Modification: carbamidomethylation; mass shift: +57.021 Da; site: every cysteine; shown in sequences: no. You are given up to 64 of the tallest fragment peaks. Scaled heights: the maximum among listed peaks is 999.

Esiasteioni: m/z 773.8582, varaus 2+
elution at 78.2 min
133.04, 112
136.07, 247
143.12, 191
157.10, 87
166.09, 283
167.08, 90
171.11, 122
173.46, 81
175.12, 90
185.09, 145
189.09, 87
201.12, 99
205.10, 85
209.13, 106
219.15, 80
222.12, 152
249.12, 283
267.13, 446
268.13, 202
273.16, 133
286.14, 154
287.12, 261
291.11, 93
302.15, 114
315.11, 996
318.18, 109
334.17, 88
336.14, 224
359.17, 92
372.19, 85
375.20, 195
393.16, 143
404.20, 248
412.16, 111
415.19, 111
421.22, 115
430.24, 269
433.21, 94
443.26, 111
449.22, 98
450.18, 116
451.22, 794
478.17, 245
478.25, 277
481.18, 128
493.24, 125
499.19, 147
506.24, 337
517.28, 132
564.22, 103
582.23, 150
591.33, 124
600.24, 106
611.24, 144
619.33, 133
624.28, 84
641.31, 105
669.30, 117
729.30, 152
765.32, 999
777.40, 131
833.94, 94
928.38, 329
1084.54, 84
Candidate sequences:
1) GIFGMIYPGCPSTF, probability 0.99
PTMs: only the fixed ones; Elemental formula: C72H103N15O19S2; Calculated monoisotopic mass: 1545.6996 Da; Mass error: +1.4 ppm; Bond coverage: 10 of 13; Stretches of unproven order: G1-I2, P8-G9, P11-S12
Fragment matches:
* 133.04 = imm(C(cam))
* 136.07 = imm(Y)
* 143.12 = a2
* 166.09 = y1
* 171.11 = b2
* 249.12 = y2-H2O
* 267.13 = y2
* 268.13 = PST-H2O internal
* 286.14 = PST internal
* 302.15 = GMI internal
* 315.11 = PGC internal
* 318.18 = b3
* 336.14 = FGM internal
* 375.20 = b4
* 412.16 = PGCP internal
* 433.21 = y4-H2O
* 449.22 = IFGM internal
* 451.22 = y4
* 478.17 = YPGC internal
* 478.25 = a5
* 499.19 = PGCPS internal
* 506.24 = b5
* 591.33 = a6
* 600.24 = PGCPST internal
* 611.24 = y5
* 619.33 = b6
* 765.32 = y7
* 928.38 = y8

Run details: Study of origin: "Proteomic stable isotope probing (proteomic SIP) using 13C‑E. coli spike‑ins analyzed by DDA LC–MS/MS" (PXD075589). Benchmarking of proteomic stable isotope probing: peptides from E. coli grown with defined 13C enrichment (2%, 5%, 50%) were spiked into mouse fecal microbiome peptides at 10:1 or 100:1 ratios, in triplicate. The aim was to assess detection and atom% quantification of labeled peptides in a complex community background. Conditions of this sample: organism: mouse gut microbiome with Escherichia coli spike-in; material: feces peptides spiked with E. coli peptides; treatment: 13C-labeled E. coli peptide spike-in; dose: 50 atom% 13C. Proteins were subjected to digestion with trypsin. Instrument = Orbitrap Fusion; fragmentation = HCD.